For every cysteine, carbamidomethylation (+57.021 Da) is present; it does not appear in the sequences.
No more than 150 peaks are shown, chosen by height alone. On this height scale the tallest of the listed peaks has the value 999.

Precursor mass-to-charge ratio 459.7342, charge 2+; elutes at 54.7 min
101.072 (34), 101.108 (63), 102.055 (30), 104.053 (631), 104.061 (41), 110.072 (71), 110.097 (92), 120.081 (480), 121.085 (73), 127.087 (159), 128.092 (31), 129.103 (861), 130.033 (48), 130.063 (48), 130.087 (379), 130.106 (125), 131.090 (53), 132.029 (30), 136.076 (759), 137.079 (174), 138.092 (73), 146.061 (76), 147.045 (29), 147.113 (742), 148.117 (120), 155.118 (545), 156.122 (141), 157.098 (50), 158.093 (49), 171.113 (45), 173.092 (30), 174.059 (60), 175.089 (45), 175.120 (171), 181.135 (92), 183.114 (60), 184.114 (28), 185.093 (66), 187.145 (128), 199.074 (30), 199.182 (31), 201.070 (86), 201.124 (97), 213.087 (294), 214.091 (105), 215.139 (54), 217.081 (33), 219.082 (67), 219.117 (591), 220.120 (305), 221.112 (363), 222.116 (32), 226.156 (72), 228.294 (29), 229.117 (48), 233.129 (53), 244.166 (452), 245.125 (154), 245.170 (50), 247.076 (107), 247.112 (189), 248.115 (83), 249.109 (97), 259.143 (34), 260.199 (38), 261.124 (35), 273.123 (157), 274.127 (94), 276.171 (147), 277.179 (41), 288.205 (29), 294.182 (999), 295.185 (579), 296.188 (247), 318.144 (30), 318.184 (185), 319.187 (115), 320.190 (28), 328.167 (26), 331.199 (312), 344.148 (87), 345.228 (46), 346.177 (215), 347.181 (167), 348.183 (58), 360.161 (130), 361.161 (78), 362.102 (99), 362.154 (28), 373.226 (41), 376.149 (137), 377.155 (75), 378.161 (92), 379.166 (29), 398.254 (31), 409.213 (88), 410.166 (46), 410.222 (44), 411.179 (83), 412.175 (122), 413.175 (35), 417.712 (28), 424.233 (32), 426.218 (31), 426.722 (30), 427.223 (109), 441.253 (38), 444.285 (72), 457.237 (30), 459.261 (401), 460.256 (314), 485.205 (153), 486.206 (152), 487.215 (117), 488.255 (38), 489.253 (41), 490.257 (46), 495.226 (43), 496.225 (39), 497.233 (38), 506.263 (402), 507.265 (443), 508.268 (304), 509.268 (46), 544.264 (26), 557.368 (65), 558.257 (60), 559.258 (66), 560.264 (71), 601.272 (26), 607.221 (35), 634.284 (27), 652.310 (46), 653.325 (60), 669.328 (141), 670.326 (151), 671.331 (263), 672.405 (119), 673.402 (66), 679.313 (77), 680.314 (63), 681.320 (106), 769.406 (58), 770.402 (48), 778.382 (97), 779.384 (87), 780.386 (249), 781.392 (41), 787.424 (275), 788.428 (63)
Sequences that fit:
1) MDDLISPK	0.99
PTMs: none
Formula: C39H67N9O14S
Monoisotopic mass: 917.4528 Da
Precursor mass error: +1.1 ppm
Matched intensity: 23%
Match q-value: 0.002
Protein: GB1/RHD3-type G domain-containing protein (101742225, A0A8R1WMJ9)
Protein positions: 680-687
Organism: Bombyx mori
Measured neutral mass: 917.454 Da
Annotation:
101.11 K immonium
104.05 M immonium
129.10 y1-H2O
130.09 y1-NH3
131.09 y1-NH3 isotope
147.11 y1
148.12 y1 isotope
219.08 a2
226.16 y2-H2O
244.17 y2
245.17 y2 isotope
247.08 b2
331.20 y3
344.15 internal DDL
362.10 b3
444.29 y4
557.37 y5
769.41 y7-H2O
787.42 y7
788.43 y7 isotope

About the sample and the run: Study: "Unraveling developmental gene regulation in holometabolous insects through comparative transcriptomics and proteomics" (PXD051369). The sample was prepared from Bombyx mori. Proteins were cut into peptides with trypsin. MS/MS on Orbitrap Exploris 480, fragmentation by HCD.